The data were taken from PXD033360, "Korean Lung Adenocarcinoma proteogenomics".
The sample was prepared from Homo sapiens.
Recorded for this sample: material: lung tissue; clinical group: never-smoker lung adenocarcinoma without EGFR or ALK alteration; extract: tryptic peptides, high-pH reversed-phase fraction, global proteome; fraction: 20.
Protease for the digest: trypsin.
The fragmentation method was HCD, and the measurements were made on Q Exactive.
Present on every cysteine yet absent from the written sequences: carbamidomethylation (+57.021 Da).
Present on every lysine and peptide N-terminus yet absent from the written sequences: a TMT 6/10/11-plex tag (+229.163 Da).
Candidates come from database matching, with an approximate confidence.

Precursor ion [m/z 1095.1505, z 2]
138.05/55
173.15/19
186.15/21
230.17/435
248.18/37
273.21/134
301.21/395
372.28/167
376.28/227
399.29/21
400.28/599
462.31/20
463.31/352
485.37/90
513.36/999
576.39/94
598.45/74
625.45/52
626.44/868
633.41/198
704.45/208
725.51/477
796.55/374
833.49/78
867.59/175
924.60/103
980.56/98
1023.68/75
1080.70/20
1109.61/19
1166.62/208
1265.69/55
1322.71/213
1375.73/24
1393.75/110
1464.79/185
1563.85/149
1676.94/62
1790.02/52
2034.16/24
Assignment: AVLIVAAGVGEFEAGISK 0.99
Explained intensity: 96%
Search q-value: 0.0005
Cleavage: one end was not made by the enzyme
Annotation:
b3+: 513.36
b4+: 626.44
b2+: 400.28
b5+: 725.51
intact tag: 230.17
b1+: 301.21
b6+: 796.55
y2+: 463.31
y1+: 376.28
y11+: 1322.71
y9+: 1166.62
y5+: 704.45
y4+: 633.41
y13+: 1464.79
b7+: 867.59
a2+: 372.28
y14+: 1563.85
a1+: 273.21
y12+: 1393.75
b8+: 924.60
y7+: 980.56
y3+: 576.39
a3+: 485.37
y6+: 833.49
b9+: 1023.68
a4+: 598.45
y15+: 1676.94
y10+: 1265.69
y16+: 1790.02
b10+: 1080.70
y8+: 1109.61